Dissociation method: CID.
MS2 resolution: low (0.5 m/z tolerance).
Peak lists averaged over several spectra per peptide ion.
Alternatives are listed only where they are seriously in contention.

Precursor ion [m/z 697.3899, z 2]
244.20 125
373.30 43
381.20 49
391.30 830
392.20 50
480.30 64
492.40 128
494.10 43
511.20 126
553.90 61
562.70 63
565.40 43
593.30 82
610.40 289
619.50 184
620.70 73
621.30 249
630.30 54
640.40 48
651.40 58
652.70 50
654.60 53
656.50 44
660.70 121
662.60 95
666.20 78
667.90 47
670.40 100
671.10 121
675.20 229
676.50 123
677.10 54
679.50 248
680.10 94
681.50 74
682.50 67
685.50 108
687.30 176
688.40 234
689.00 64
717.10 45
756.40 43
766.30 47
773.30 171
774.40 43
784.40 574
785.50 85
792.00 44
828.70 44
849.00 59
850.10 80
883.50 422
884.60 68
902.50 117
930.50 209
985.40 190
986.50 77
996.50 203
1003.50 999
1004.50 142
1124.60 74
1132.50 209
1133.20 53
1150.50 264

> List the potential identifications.
GVLQLVYETFPK, probability 0.99

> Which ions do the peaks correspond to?
244.20 (y2), 373.30 (y3-H2O), 381.20 (b4-NH3), 391.30 (y3), 392.20 (y3 iso1), 492.40 (y4), 511.20 (b5), 593.30 (b6-NH3), 610.40 (b6), 619.50 (y10^2), 621.30 (y5), 688.40 (p-H2O^2), 756.40 (b7-NH3), 766.30 (y6-H2O), 784.40 (y6), 785.50 (y6 iso1), 883.50 (y7), 902.50 (b8), 996.50 (y8), 1003.50 (b9), 1004.50 (b9 iso1), 1124.60 (y9), 1150.50 (b10)

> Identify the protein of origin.
Conserved oligomeric Golgi complex subunit 3 (cog3, Q9Y7Z4), residues 598 to 609.

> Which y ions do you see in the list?
y2, y3, y4, y5, y6, y7, y8, y9 and y10.

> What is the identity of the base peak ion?
Peak at m/z 1003.50, assigned b9: the first 9 residues (GVLQLVYET), charge 1+.

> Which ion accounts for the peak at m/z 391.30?
The peak at m/z 391.30 belongs to y3, i.e. the last 3 residues (FPK), charge 1+.